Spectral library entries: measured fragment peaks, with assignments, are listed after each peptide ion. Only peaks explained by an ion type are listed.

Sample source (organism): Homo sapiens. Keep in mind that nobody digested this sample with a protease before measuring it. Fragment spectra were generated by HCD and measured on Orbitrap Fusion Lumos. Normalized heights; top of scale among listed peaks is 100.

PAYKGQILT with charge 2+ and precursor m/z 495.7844
120.066 [17] "y(1)+"
136.076 [8] "imm Y"
141.102 [21] "a(2)+"
169.097 [23] "b(2)+"
215.139 [46] "y(2)-H2O+"
233.150 [20] "y(2)+"
332.160 [13] "b(3)+"
371.200 [19] "b(7)-NH3++"
379.713 [40] "b(7)++"
460.256 [12] "b(4)+"
645.336 [37] "b(6)+"
730.425 [14] "a(7)+"
758.420 [100] "b(7)+"
822.471 [15] "y(7)+"
871.505 [14] "b(8)+"
893.510 [15] "y(8)+"
Estimated probability: 0.99

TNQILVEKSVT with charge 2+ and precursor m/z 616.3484
120.066 [22] "y(1)+"
199.071 [13] "b(2)-NH3+"
216.098 [52] "b(2)+"
240.134 [26] "int(EK-H2O)"
243.109 [15] "int(NQ)"
258.144 [22] "int(EK)"
327.129 [23] "b(3)-NH3+"
344.156 [100] "b(3)+"
434.261 [30] "y(4)+"
440.213 [14] "b(4)-NH3+"
444.245 [17] "int(VEKS)"
457.241 [42] "b(4)+"
498.280 [19] "b(9)-H2O++"
499.798 [19] "y(9)-H2O++"
563.303 [44] "y(5)+"
570.327 [15] "b(5)+"
662.372 [45] "y(6)+"
775.456 [97] "y(7)+"
888.540 [35] "y(8)+"
995.551 [27] "b(9)-H2O+"
1013.563 [35] "b(9)+"
1016.600 [13] "y(9)+"
1094.622 [15] "b(10)-H2O+"
Estimated probability: 0.99